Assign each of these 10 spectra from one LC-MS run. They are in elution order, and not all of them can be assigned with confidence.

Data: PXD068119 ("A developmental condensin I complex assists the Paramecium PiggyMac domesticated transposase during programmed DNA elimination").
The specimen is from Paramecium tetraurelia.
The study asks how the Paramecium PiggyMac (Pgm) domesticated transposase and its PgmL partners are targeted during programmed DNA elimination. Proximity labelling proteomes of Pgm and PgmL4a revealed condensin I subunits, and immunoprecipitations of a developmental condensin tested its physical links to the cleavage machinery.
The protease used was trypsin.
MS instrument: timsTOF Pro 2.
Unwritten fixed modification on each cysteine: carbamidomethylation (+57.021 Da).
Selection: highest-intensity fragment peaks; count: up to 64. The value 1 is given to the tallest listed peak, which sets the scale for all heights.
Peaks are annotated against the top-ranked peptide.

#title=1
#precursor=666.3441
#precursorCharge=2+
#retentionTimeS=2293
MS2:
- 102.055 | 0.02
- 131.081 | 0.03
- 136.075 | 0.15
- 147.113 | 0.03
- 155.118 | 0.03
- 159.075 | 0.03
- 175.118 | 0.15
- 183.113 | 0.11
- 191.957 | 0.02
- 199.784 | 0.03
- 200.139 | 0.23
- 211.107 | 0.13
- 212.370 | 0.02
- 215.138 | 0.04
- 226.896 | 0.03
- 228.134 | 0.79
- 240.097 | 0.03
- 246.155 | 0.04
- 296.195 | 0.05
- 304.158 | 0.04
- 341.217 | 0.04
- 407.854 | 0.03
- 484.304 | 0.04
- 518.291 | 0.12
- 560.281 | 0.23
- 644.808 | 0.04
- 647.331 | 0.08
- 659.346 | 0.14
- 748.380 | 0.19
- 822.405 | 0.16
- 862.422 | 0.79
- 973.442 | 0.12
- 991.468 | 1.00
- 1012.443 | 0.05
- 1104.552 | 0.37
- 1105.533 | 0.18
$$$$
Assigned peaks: 102.06 (imm(E)), 147.11 (y1), 200.14 (a2), 211.11 (b2-NH3), 228.13 (b2), 341.22 (b3), 748.38 (y7), 862.42 (y8), 991.47 (y9), 1104.55 (y10)
First choice: VQIENAVQSSEK, 90%
Calculated mass: 1330.6729 Da
Bonds covered: 5 of 11
From protein: Uncharacterized protein (GSPATT00020590001, A0DV60)
Protein positions: 193-204
Order not fixed by the main ion series: V1-Q2, A6-E11

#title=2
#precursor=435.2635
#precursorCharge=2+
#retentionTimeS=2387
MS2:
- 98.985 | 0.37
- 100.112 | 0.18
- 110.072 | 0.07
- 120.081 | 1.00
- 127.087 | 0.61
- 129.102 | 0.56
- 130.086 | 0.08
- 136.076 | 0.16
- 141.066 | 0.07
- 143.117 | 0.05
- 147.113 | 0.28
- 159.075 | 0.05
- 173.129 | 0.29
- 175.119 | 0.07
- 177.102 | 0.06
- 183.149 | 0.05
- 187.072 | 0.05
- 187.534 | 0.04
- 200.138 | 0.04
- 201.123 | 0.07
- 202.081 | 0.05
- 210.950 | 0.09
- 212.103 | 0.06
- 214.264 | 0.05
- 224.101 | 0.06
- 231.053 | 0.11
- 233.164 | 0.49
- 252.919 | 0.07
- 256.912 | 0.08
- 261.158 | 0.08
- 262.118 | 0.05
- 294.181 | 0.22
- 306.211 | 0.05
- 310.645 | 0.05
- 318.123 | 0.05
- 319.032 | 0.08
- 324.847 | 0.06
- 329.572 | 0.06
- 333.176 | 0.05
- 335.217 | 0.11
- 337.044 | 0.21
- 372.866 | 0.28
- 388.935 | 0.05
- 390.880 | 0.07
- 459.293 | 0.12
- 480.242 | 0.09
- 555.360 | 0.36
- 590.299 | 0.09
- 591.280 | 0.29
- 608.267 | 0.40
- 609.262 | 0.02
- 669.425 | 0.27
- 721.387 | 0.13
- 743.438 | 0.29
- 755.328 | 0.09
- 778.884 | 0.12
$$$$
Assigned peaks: none
First choice: not identified

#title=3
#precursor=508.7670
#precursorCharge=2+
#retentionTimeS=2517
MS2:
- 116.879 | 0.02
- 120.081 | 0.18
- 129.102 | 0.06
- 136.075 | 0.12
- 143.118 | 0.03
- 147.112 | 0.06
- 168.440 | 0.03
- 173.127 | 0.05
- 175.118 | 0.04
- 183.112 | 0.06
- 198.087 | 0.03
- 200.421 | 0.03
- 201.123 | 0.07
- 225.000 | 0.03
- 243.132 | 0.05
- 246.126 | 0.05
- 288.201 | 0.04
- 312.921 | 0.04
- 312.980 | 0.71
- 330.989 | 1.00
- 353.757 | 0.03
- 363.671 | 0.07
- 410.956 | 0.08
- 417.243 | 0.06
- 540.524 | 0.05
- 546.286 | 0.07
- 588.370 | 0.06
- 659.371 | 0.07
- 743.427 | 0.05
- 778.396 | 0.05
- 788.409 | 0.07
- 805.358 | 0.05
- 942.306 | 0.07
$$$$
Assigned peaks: 175.12 (y1), 201.12 (a2), 288.20 (y2), 417.24 (y3), 546.29 (y4), 659.37 (y5), 788.41 (y6)
First choice: EVELEELR, 90%
Calculated mass: 1015.5186 Da
Bonds covered: 6 of 7
Order not fixed by the main ion series: E1-V2

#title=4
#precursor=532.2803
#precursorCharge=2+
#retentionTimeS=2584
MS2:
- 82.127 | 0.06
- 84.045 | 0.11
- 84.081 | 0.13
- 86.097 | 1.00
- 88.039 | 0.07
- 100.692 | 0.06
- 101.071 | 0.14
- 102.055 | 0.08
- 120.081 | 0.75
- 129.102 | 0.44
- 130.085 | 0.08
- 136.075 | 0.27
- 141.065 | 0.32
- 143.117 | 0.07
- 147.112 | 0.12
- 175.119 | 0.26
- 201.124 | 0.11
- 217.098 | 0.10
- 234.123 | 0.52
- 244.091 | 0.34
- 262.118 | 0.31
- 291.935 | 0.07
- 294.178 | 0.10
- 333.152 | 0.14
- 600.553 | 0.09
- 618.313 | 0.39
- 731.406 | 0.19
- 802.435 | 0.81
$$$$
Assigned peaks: 84.05 (imm(E-H2O)), 86.10 (imm(L/I)), 102.06 (imm(E)), 120.08 (imm(F)), 175.12 (y1), 201.12 (internal-IS), 234.12 (a2), 262.12 (b2), 333.15 (b3), 618.31 (y5), 731.41 (y6), 802.44 (y7)
First choice: NFAISNIER, 75%; other, 25%

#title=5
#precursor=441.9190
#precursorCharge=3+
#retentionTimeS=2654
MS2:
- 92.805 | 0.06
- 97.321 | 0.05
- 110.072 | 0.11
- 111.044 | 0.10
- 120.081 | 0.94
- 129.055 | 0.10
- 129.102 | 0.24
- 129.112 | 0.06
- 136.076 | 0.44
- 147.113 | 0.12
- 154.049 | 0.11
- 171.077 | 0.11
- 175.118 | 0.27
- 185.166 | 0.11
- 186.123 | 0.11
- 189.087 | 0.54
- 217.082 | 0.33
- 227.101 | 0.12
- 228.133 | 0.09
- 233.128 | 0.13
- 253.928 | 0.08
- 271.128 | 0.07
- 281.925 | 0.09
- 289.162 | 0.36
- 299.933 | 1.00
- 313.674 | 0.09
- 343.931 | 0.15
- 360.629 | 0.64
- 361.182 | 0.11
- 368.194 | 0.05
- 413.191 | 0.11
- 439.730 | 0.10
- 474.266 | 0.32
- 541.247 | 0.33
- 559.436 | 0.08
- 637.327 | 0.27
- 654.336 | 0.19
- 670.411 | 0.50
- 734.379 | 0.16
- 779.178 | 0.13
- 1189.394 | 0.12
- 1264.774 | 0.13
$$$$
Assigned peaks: 110.07 (imm(H)), 120.08 (imm(F)), 129.10 (y1-H2O), 147.11 (y1), 271.13 (b4++), 413.19 (b3), 541.25 (b4), 654.34 (b5), 670.41 (y6)
First choice: FQHQLPELLAK, 70%; other, 30%

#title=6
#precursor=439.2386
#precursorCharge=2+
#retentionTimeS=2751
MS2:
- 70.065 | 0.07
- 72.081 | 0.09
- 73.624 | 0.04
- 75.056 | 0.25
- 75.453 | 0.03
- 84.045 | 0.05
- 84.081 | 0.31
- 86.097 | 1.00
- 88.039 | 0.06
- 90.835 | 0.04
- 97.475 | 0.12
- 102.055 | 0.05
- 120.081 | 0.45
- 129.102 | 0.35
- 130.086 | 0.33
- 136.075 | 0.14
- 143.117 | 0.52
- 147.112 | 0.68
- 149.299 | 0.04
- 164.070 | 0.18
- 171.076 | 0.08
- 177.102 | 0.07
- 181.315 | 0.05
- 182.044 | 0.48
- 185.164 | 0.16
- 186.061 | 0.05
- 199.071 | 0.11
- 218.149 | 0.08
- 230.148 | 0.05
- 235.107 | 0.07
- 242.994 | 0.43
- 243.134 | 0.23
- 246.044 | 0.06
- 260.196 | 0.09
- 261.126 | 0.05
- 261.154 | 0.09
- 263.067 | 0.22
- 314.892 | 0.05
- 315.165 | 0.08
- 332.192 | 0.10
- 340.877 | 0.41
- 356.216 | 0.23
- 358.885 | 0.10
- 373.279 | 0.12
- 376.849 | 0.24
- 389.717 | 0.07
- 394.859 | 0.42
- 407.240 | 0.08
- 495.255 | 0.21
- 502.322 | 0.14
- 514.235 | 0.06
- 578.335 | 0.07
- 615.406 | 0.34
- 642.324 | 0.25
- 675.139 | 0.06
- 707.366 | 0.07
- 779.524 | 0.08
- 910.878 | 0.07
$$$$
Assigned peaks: 84.05 (imm(E-H2O)), 84.08 (imm(K-NH3)), 86.10 (imm(L/I)), 88.04 (a1), 102.06 (imm(E)), 129.10 (y1-H2O), 130.09 (y1-NH3), 147.11 (y1), 199.07 (b2-CH4SO), 260.20 (y2), 263.07 (b2), 356.22 (internal-LEL), 373.28 (y3), 407.24 (prec-CH4SO++), 502.32 (y4), 615.41 (y5)
First choice: DM(+15.99)LELIK, 90%
Calculated mass: 876.4627 Da
Bonds covered: 5 of 6
Order not fixed by the main ion series: D1-M2

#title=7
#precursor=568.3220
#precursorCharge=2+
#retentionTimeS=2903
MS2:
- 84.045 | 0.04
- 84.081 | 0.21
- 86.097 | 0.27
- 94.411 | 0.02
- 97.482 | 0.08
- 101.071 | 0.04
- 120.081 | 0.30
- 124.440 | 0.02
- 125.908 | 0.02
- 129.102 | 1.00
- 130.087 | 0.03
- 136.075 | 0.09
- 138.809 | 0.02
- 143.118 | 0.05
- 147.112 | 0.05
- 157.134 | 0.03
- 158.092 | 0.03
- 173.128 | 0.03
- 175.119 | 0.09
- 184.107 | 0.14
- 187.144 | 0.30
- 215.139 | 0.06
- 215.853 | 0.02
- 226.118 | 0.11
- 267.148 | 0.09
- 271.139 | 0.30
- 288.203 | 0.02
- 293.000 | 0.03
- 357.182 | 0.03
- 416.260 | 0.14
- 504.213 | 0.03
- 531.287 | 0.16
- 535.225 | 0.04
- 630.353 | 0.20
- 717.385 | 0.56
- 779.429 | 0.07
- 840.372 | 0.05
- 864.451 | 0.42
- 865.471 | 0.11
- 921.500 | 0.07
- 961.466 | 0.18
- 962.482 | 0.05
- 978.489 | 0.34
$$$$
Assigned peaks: none
First choice: unassigned

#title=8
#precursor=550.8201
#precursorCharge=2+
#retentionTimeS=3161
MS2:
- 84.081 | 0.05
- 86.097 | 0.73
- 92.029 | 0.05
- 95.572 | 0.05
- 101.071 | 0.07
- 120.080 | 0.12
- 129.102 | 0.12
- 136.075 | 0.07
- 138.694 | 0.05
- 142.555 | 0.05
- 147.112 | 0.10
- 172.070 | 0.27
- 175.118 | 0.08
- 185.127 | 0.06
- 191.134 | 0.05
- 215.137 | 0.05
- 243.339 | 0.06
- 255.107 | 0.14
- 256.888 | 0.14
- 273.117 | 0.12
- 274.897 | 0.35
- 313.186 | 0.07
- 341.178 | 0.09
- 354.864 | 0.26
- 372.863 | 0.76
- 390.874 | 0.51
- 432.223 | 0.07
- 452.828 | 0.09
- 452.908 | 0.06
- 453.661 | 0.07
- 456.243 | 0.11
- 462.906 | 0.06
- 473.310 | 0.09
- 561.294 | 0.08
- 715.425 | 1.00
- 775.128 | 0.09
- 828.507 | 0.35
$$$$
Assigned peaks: 84.08 (imm(K-NH3)), 86.10 (imm(L/I)), 129.10 (y1-H2O), 147.11 (y1), 172.07 (b2), 215.14 (internal-TI), 255.11 (b3-H2O), 273.12 (b3), 456.24 (internal-LENV), 473.31 (y4), 715.43 (y6), 828.51 (y7)
First choice: GNTILENVIK, 85%; other, 15%
Calculated mass: 1099.6237 Da
Bonds covered: 5 of 9
From protein: Poly [ADP-ribose] polymerase (GSPATT00017271001, A0DIP7)
Protein positions: 1007-1016
Order not fixed by the main ion series: G1-N2, L5-E6, N7-I9

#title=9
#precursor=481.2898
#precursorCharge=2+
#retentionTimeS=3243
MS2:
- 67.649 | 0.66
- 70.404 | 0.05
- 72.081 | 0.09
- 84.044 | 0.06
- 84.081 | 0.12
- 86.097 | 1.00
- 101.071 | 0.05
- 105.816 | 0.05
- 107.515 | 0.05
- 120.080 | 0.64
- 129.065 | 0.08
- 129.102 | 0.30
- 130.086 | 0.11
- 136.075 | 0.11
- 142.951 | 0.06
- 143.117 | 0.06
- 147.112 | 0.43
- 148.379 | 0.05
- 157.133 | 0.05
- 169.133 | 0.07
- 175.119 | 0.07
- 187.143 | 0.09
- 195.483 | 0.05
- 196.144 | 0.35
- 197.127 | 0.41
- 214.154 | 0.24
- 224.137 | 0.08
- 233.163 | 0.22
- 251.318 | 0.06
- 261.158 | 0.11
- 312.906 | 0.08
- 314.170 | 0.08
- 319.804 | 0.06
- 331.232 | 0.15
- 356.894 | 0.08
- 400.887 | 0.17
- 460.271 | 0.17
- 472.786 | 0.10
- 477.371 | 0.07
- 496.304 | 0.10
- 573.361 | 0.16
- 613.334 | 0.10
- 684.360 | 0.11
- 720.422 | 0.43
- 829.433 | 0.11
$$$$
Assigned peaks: 84.04 (imm(E-H2O)), 84.08 (imm(K-NH3)), 86.10 (imm(L/I)), 101.07 (a1), 120.08 (imm(F)), 129.10 (y1-H2O), 130.09 (y1-NH3), 147.11 (y1), 214.15 (a2), 224.14 (b2-H2O), 233.16 (internal-IF-CO), 261.16 (internal-IF), 314.17 (internal-LEA), 331.23 (y3), 460.27 (y4), 573.36 (y5), 613.33 (b5-H2O), 684.36 (b6-H2O), 720.42 (y6)
First choice: QIFLEAIK, 95%
Calculated mass: 960.5644 Da
Bonds covered: 5 of 7
Order not fixed by the main ion series: Q1-I2, A6-I7

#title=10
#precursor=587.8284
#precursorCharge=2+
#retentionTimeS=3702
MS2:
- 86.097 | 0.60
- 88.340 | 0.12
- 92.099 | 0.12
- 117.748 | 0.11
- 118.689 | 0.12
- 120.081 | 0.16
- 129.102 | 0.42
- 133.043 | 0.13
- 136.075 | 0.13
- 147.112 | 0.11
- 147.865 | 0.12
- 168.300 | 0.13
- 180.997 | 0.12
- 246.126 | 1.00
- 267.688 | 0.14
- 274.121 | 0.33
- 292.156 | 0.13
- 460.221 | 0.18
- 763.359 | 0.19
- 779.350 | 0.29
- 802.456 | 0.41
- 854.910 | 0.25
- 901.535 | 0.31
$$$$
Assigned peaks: 86.10 (imm(L/I)), 129.10 (y1-H2O), 133.04 (a1), 147.11 (y1), 246.13 (a2), 274.12 (b2), 460.22 (b4), 802.46 (y7), 901.54 (y8)
First choice: CLVSLIENVK, 80%; other, 20%